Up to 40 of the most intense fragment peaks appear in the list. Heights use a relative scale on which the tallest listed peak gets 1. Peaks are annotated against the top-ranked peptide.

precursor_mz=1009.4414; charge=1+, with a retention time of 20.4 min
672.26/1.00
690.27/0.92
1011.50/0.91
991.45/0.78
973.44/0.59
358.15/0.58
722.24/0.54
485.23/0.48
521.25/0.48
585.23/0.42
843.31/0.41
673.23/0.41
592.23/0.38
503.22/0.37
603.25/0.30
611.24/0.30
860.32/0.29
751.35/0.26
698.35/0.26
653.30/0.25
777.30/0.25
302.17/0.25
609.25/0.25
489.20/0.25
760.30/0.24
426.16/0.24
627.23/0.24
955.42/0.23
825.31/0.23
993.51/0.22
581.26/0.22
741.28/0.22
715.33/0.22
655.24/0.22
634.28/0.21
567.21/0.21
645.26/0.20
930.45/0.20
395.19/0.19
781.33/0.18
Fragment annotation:
mz,ion
521.25,y5
751.35,y7 +VM
358.15,b3 +EEV
489.20,b4 +M
603.25,b5 +N
690.27,b6 +S
777.30,b7 +S
302.17,y3-H2O
634.28,y6-H2O
585.23,b5-H2O
672.26,b6-H2O
673.23,b6-NH3
860.32,b8-H2O
991.45,precursor-H2O
Possible sequences:
#1 EEVMNSSTL [99%]
Modifications: none
Molecular formula: C40H68N10O18S
Calculated monoisotopic mass: 1008.4434 Da
Precursor mass error: -9.2 ppm
Organism: Homo sapiens
Order not shown by the fragments: T8-L9

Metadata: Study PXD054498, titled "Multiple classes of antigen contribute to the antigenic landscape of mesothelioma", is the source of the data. Organism of origin: Homo sapiens. Sample conditions: material: pleural effusion cells; clinical group: epithelioid malignant pleural mesothelioma; extract: HLA class I peptides (W6/32 immunoprecipitation). Digestion: none; peptides measured without protease treatment. The measurements were made on Bruker Daltonics timsTOF series.